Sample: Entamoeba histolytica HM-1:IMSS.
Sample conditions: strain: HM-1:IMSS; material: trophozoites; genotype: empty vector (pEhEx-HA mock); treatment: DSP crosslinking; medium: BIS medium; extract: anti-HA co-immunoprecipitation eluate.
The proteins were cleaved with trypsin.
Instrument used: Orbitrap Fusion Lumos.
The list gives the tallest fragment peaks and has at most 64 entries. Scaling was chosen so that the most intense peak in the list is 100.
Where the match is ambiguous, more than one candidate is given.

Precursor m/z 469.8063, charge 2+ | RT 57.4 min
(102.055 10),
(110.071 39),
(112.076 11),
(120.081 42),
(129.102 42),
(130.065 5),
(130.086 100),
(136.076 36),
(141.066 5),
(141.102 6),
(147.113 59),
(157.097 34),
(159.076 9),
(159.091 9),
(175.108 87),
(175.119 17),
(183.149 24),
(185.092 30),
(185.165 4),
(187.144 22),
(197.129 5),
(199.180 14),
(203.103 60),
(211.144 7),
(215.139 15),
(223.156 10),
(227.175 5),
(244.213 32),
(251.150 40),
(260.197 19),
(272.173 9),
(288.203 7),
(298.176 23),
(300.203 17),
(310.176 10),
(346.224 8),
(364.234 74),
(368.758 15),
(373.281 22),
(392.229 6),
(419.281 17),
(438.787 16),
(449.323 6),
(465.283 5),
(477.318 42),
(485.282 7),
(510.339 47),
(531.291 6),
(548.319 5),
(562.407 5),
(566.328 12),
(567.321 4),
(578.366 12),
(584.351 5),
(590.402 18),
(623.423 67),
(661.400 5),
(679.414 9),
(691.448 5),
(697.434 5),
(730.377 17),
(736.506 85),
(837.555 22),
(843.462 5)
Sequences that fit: {"TTLLHLLK": "99%"}
Molecular formula: C44H79N11O11 | Calculated mass: 937.5961 Da | Precursor error: +2.1 ppm | Backbone bonds with an ion: 7 of 7 | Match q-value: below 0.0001
Assigned peaks:
mz,ion
147.113,y1 +K
260.197,y2 +L
373.281,y3 +L
510.339,y4 +H
623.423,y5 +L
736.506,y6 +L
368.758,y6++
837.555,y7 +T
419.281,y7++
203.103,b2 +TT
566.328,b5 +LLH
679.414,b6 +L
129.102,y1-H2O
130.086,y1-NH3
185.092,b2-H2O
298.176,b3-H2O
548.319,b5-H2O
661.400,b6-H2O
175.108,a2
187.144,internal-TL-CO
197.129,internal-TL-H2O
199.180,internal-LL-CO
215.139,internal-TL
223.156,internal-LH-CO
227.175,internal-LL
251.150,internal-LH
364.234,internal-LLH
465.283,internal-TLLH
477.318,internal-LLHL
110.071,Imm-H